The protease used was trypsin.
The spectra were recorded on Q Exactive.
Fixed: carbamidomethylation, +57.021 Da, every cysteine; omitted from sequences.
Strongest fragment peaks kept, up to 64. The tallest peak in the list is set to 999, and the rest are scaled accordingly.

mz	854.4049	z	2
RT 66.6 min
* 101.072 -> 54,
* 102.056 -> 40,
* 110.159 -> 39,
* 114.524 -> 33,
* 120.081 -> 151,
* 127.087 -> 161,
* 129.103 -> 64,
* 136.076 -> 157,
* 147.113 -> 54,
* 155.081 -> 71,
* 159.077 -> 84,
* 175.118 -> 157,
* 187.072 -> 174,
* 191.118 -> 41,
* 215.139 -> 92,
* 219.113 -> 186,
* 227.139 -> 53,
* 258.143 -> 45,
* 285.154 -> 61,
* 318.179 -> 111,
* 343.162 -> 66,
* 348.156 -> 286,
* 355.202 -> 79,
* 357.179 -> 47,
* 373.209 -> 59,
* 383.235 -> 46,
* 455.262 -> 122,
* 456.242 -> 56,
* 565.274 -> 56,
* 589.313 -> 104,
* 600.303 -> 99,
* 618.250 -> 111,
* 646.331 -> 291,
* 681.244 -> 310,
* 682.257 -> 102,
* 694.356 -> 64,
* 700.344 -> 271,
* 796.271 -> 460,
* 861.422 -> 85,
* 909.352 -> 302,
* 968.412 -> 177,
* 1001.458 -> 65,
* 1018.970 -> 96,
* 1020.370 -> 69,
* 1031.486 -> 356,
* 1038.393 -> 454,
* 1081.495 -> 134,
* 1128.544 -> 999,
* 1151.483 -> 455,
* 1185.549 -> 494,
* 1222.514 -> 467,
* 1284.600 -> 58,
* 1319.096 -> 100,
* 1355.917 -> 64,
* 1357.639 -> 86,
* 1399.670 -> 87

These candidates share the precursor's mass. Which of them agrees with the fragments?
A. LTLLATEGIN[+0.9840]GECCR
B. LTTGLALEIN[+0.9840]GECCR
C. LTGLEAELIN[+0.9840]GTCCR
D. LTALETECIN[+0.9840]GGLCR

It's B: LTTGLALEIN[+0.9840]GECCR.

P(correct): 99%
Ion assignments:
* 102.056 = Imm-E
* 175.118 = y1
* 215.139 = b2
* 355.202 = b4-H2O
* 373.209 = b4
* 681.244 = y5
* 796.271 = y6
* 909.352 = y7
* 1038.393 = y8
* 1151.483 = y9
* 1222.514 = y10